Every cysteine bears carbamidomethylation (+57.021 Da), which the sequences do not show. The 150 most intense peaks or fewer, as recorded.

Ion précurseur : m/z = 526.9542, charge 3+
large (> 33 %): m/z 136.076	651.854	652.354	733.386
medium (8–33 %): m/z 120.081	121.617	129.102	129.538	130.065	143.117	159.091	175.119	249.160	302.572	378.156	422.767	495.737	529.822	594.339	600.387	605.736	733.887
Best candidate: LYDEVDRLVSTLR - confident
Molecular formula: C69H115N19O23 | Calculated mass: 1577.8413 Da | Mass error: -0.3 ppm | Bond coverage: 6 of 12 | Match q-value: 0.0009 | Protein match: proline--tRNA ligase (ASPBRDRAFT_187593, A0A1L9U5D7) | Organism: Aspergillus brasiliensis
Peak assignments:
* 651.854 = y11(2+)
* 733.386 = y12(2+)
* 136.076 = immonium Y
* 652.354 = y11(2+) isotope
* 733.887 = y12(2+) isotope
* 249.160 = a2
* 594.339 = y10(2+)
* 422.767 = y7(2+)
* 175.119 = y1
* 529.822 = y9(2+)

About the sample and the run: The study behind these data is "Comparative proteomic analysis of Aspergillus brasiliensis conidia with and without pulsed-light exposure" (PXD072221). Sample from Aspergillus brasiliensis CBS 101740. Recorded for this sample: strain: CBS 101740; material: conidia; treatment: pulsed light; dose: 1.24 J/cm2. Proteins were digested with trypsin. These spectra were measured on Q Exactive HF.